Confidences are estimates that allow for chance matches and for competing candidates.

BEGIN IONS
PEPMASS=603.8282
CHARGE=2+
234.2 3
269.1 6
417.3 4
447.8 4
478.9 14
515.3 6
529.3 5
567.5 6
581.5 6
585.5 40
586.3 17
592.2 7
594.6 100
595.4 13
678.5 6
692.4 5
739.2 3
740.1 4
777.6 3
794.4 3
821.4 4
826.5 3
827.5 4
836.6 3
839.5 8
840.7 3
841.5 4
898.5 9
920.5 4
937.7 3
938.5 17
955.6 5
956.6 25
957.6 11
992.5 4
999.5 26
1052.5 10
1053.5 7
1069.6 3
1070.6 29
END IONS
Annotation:
y2	269.1
y4	515.3
b5	529.3
precursor-H2O^2+	594.6
y5	678.5
b6	692.4
b7-H2O	821.4
b7	839.5
b7 M+1	840.7
y6	841.5
y7	898.5
b8-H2O	920.5
b8	938.5
y8	999.5
b9	1052.5
y9	1070.6
Suggested sequence: K[Label:13C(6)15N(2)]ATGYYFVNK[Label:13C(6)15N(2)]
Confidence: very strong, 99%
Close rivals: -
PTMs: a heavy SILAC label on K1 and a heavy SILAC label on K10
Chemical formula: C45[13C]12H83N9[15N]4O15
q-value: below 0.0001

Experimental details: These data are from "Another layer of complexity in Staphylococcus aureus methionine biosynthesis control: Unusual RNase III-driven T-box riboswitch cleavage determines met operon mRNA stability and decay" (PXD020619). Organism(s): Staphylococcus aureus subsp. aureus str. Newman. Experimental condition: strain: Newman; material: cells; medium: chemically defined medium without methionine; treatment: methionine addition after methionine deprivation; dose: 10 mM methionine. The protease used was trypsin. Fragment masses are of low resolution, good to about 0.5 m/z.